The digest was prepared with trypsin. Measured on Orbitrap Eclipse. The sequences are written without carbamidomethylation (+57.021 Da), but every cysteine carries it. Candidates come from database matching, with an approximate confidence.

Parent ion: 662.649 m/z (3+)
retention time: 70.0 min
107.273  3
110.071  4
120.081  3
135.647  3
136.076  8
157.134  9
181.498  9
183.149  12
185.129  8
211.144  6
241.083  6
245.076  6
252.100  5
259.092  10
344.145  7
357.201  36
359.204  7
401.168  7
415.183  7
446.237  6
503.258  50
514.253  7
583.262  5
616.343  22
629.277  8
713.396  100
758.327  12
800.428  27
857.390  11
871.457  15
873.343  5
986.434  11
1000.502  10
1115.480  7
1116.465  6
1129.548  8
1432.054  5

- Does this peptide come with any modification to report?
  No modification to report.

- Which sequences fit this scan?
    IADDVDEVEEASPLGSPSR (0.99)

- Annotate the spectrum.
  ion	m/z
a2	157.134
int(PL-CO)	183.149
b2	185.129
int(PL)	211.144
int(EE-H2O)	241.083
int(DE)	245.076
int(EE)	259.092
int(VDE)	344.145
y7++	357.201
y3	359.204
int(ADDV)	401.168
b4	415.183
y4	446.237
y5	503.258
b5	514.253
y6	616.343
b6	629.277
y7	713.396
b7	758.327
y8	800.428
b8	857.390
y9	871.457
b9	986.434
y10	1000.502
b10	1115.480
y11	1129.548

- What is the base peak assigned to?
  That's y7 at m/z 713.396, in other words the last 7 residues (PLGSPSR), charge 1+.

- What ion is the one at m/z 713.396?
  Peak at m/z 713.396, assigned y7: the last 7 residues (PLGSPSR), charge 1+.

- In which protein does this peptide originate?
  Kinesin heavy chain, putative (TGME49_273560, A0A125YU28), residues 745 to 763.

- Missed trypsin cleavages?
  No missed cleavages.